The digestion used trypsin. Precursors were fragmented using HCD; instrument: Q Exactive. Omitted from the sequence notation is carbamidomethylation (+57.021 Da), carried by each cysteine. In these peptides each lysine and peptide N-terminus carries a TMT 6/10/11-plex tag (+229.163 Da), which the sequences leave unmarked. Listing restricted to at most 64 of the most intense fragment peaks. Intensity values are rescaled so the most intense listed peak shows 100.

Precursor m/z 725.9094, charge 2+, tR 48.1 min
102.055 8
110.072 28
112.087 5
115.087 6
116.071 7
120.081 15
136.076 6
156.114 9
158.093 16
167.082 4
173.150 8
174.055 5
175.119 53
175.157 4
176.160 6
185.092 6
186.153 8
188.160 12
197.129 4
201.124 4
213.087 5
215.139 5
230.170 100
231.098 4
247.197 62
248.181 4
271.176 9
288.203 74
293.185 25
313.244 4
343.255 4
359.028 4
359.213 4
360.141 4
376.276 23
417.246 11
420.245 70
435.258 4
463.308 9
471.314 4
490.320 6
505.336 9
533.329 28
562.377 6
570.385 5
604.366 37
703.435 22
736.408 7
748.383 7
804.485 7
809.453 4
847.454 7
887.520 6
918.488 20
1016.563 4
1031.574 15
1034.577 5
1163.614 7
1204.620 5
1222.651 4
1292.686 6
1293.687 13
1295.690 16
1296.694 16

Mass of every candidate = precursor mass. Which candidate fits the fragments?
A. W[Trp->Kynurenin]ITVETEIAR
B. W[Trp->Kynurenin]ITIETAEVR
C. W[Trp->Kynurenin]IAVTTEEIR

Selected: C, W[Trp->Kynurenin]IAVTTEEIR.

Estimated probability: 90%
Ion assignments:
- 102.055: imm. E
- 112.087: imm. R-17
- 158.093: y1-17
- 175.119: y1
- 201.124: internal VT
- 213.087: internal TE-18
- 230.170: whole tag
- 231.098: internal TE
- 271.176: y2-17
- 288.203: y2
- 360.141: internal TEE
- 417.246: y3
- 420.245: b1
- 505.336: a2
- 533.329: b2
- 604.366: b3
- 703.435: b4
- 748.383: y6
- 804.485: b5
- 847.454: y7
- 887.520: b6-18
- 918.488: y8
- 1016.563: b7-18
- 1031.574: y9
- 1034.577: b7
- 1163.614: b8